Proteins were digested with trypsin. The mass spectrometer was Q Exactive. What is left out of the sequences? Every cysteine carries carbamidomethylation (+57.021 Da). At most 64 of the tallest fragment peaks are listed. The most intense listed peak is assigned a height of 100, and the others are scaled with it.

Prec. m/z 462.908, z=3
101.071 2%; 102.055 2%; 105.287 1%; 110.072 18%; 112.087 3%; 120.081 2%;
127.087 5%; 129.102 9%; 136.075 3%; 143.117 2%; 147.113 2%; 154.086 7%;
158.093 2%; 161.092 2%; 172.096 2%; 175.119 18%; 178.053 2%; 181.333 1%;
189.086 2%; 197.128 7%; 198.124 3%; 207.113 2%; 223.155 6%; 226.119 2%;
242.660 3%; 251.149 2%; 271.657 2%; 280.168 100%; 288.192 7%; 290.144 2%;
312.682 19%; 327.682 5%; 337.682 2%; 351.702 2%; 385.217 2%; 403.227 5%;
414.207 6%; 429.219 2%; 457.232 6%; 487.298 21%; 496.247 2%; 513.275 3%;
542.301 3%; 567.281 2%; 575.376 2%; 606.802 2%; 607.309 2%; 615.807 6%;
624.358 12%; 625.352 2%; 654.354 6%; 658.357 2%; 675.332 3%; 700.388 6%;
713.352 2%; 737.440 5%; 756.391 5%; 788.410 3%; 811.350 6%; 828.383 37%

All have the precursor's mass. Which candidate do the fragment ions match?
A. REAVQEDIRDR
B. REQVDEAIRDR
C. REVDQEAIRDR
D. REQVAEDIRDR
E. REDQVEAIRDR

D - REQVAEDIRDR. Matches (b and y ions) = 8 for A, 8 for B, 7 for C, 10 for D and 6 for E.

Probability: 99%
Peak annotations: 101.071 -> imm(Q); 102.055 -> imm(E); 112.087 -> imm(R-NH3); 158.093 -> y1-NH3; 175.119 -> y1; 271.657 -> y4-NH3^2; 280.168 -> y4^2; 290.144 -> y2; 337.682 -> y5^2; 385.217 -> internal DIR; 414.207 -> b3; 429.219 -> y3-NH3; 457.232 -> precursor-NH3^3; 496.247 -> b4-NH3; 513.275 -> b4; 542.301 -> y4-NH3; 567.281 -> b5-NH3; 606.802 -> b10^2; 607.309 -> b10^2+i; 615.807 -> y10^2; 713.352 -> b6; 811.350 -> b7-NH3; 828.383 -> b7